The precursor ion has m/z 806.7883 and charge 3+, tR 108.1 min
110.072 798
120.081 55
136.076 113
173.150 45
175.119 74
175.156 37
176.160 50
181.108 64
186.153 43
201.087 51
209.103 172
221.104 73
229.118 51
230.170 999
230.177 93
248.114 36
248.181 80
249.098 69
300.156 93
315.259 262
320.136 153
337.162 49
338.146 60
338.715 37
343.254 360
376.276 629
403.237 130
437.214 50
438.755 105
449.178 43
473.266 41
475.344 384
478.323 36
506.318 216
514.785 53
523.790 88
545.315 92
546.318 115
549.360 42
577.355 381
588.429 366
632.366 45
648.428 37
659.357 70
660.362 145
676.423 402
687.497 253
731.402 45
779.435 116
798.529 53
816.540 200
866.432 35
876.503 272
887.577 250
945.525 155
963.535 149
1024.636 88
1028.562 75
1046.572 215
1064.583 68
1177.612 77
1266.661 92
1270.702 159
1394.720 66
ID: [TMT6plex]-IYAVEASTMAQHAEVLVK[TMT6plex] (confidence 99%)
PTMs: a TMT 6/10/11-plex tag on the N-terminus and a TMT 6/10/11-plex tag on K18 | Molecular formula: C103[13C]8H182N24[15N]2O31S | Intensity explained: 79% | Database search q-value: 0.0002 | Protein: Histone-arginine methyltransferase CARM1 (CARM1, Q86X55) | Position in protein: 210-227 | Species: Homo sapiens | Order taken from the database: E5-A6, M9-A10
What each peak is: 110.07 [immonium H], 136.08 [immonium Y], 181.11 [internal-HA-CO], 201.09 [internal-EA], 209.10 [internal-HA], 229.12 [internal-VE], 230.17 [tag ion], 300.16 [internal-AVE], 315.26 [a1], 320.14 [internal-HAE-H2O], 337.16 [internal-AQH], 338.15 [internal-HAE], 343.25 [b1], 376.28 [y1], 437.21 [internal-HAEV], 475.34 [y2], 478.32 [a2], 506.32 [b2], 549.36 [a3], 577.36 [b3], 588.43 [y3], 648.43 [a4], 676.42 [b4], 687.50 [y4], 798.53 [y5-H2O], 816.54 [y5], 866.43 [b14^2], 876.50 [b6], 887.58 [y6], 945.53 [b7-H2O], 963.54 [b7], 1024.64 [y7], 1046.57 [b8-H2O], 1064.58 [b8], 1177.61 [b9-H2O], 1266.66 [b10], 1394.72 [b11]

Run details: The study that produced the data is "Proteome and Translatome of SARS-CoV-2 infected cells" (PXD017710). This sample is of Homo sapiens origin. Recorded for this sample: run type: fraction series; material: cells; fraction: 5. The protein sample was treated with trypsin for digestion. The peptide ions were fragmented by HCD; the mass spectrometer was Q Exactive HF.